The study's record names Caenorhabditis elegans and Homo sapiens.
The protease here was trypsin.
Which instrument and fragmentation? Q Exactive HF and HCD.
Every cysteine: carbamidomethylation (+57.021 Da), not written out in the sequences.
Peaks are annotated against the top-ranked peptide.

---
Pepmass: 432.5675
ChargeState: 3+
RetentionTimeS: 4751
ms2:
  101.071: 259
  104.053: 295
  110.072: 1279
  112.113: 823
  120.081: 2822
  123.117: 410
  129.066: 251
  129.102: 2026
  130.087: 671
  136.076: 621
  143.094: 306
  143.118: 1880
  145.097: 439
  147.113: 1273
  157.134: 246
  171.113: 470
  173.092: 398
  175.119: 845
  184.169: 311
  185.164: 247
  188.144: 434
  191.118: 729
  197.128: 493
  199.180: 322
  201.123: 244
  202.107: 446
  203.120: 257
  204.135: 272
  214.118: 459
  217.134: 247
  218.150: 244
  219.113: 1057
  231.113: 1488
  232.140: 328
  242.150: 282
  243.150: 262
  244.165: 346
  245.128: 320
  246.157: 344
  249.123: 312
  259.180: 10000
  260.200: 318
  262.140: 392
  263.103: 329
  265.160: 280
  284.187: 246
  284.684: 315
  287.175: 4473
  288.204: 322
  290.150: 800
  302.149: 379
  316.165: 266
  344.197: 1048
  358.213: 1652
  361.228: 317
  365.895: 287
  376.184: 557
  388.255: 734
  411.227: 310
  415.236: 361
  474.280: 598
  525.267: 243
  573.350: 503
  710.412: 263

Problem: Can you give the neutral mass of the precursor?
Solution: 1294.681 Da. Working: subtract the proton mass 1.00728 from the m/z, then multiply by 3.

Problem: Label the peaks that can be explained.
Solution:
- 175.119: y(1)
- 288.204: y(2)
- 474.280: y(3)
- 573.350: y(4)
- 287.175: y(4) 2+
- 710.412: y(5)
- 171.113: b(2)
- 411.227: y(6)-NH3 2+
- 143.118: a(2)
- 244.165: a(3)
- 101.071: immonium Q
- 110.072: immonium H

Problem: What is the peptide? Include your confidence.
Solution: {"GLTADQHVWLR": "99%"}

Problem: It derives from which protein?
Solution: SEC7 domain-containing protein (agef-1, G5EFH7, Caenorhabditis elegans), residues 1176 to 1186.

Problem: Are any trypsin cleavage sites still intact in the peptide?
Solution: The peptide contains none.

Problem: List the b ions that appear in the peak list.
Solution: b2.